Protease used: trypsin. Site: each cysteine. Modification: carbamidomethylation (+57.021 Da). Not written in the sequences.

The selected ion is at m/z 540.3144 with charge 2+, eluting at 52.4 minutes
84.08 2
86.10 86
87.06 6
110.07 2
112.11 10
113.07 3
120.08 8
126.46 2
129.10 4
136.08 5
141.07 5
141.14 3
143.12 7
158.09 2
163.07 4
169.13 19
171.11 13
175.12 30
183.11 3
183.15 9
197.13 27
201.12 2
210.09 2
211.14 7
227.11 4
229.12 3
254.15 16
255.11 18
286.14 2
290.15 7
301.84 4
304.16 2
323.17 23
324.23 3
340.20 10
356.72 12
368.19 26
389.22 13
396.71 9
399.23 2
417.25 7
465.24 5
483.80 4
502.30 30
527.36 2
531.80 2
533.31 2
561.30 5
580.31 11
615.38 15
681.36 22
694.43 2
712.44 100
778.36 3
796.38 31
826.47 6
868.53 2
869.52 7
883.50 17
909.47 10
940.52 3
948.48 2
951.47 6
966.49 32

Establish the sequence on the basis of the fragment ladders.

Precursor m/z = 540.3144, charge = 2+, neutral mass = 1078.614 Da.

y ions, from the C-terminus, starting at water plus a proton (19.018):
y1 175.12: +156.10 = R
y2 290.15: +115.03 = D
y3 389.22: +99.07 = V
y4 502.30: +113.08 = L/I
y5 615.38: +113.08 = L/I
y6 712.44: +97.06 = P
y7 826.47: +114.03 = N
y8 883.50: +57.03 = G
y9 940.52: +57.02 = G
Remaining mass between the last y ion and MH+: 139.10 = L/I with the terminal +26.02

For the b series, read from the N-terminus and start from a proton (1.007):
b2 197.13: +196.12 = a gap (could be P + V, in either order)
b3 254.15: +57.02 = G
b4 368.19: +114.04 = N
b5 465.24: +97.05 = P

Sequence matched: [Delta:H(2)C(2)]-LGGNPILVDR (theoretical mass 1078.613 Da). The masses do not tell L from I, so that choice is not read from the ladders.

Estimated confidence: 90%
Matched peaks: immonium L/I (86.10), immonium N (87.06), a(1) (112.11), y(1)-NH3 (158.09), a(2) (169.13), y(1) (175.12), int PI-CO (183.15), b(2) (197.13), int PI (211.14), b(3) (254.15), y(2) (290.15), int PIL (324.23), a(4) (340.20), y(6)^2+ (356.72), b(4) (368.19), y(3) (389.22), b(5) (465.24), y(4) (502.30), parent-NH3^2+ (531.80), b(6)-NH3 (561.30), y(5) (615.38), y(6)-H2O (694.43), y(6) (712.44), y(7) (826.47), y(8) (883.50), y(9) (940.52)